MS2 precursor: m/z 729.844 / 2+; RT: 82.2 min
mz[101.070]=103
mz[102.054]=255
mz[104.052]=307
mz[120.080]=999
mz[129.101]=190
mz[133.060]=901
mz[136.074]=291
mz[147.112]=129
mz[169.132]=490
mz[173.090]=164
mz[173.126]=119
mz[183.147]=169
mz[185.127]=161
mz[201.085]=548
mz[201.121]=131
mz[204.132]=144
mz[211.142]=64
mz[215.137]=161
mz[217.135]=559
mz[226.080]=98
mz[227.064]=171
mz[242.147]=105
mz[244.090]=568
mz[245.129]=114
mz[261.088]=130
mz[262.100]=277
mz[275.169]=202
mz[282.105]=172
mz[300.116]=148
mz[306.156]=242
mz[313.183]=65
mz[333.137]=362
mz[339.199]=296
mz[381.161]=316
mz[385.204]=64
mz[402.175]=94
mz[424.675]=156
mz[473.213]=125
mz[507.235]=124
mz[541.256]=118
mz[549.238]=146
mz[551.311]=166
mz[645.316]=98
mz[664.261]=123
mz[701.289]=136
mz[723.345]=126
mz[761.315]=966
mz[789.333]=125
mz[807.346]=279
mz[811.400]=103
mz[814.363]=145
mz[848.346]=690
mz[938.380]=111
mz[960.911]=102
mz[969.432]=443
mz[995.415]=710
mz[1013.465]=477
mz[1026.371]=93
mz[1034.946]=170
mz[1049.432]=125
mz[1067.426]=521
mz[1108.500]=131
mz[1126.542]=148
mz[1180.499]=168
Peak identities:
y1: 133.060
y2: 262.100
y3: 333.137
y6: 645.316
b3: 300.116
b5: 541.256
b6: 701.289
b7: 814.363
b9: 1013.465
b10: 1126.542
y2-H2O: 244.090
b3-H2O: 282.105
IQA internal: 313.183
PIQ internal: 339.199
AIAE internal: 385.204
IQC[+57.0215] internal: 402.175
C[+57.0215]IQA internal: 473.213
imm(Q): 101.070
imm(E): 102.054
Match: DSPIQC[+57.0215]IQAIAEN
Match confidence: near certain
PTMs: carbamidomethylation on C6
Elemental formula: C60H99N17O23S
Intensity explained: 28%
Cleavages seen: 8 of 12
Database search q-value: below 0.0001
Protein match: Lactotransferrin (LTF, P02788)
Residues: 59-71
Taxon: Homo sapiens
Measured neutral mass: 1457.673 Da

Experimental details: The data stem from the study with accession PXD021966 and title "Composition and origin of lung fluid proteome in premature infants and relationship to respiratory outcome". The biological material was derived from Homo sapiens. Recorded for this sample: material: tracheal aspirate; clinical group: intubated premature infant with lung injury. Proteins were subjected to digestion with trypsin. These are HCD spectra acquired on Q Exactive.